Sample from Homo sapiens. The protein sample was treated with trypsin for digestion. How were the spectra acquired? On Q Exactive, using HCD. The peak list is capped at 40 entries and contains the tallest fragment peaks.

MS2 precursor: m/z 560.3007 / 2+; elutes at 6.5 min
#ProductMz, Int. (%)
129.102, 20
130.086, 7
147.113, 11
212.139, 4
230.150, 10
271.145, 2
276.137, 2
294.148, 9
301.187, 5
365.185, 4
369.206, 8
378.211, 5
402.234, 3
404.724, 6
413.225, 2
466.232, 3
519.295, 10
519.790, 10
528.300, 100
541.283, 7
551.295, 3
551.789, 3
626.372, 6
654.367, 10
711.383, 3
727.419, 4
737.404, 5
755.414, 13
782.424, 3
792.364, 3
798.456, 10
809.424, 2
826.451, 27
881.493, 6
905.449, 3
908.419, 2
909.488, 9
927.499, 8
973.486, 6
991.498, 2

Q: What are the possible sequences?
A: RQQQLTAM(ox)K
Chance of being right: 99%

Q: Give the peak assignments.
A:
| m/z | ion |
|---|---|
| 129.102 | y1-H2O |
| 130.086 | y1-NH3 |
| 147.113 | y1 |
| 230.150 | y2-CH4SO |
| 271.145 | b4++ |
| 276.137 | y2-H2O |
| 294.148 | y2 |
| 301.187 | y3-CH4SO |
| 365.185 | y3 |
| 369.206 | b6-H2O++ |
| 378.211 | b6++ |
| 402.234 | y4-CH4SO |
| 404.724 | b7-H2O++ |
| 413.225 | b3 |
| 466.232 | y4 |
| 528.300 | p-CH4SO++ |
| 541.283 | b4 |
| 551.295 | p-H2O++ |
| 551.789 | p-NH3++ |
| 626.372 | a5 |
| 654.367 | b5 |
| 727.419 | a6 |
| 737.404 | b6-H2O |
| 755.414 | b6 |
| 798.456 | a7 |
| 809.424 | b7-NH3 |
| 826.451 | b7 |
| 909.488 | b8-CH4SO |
| 973.486 | b8 |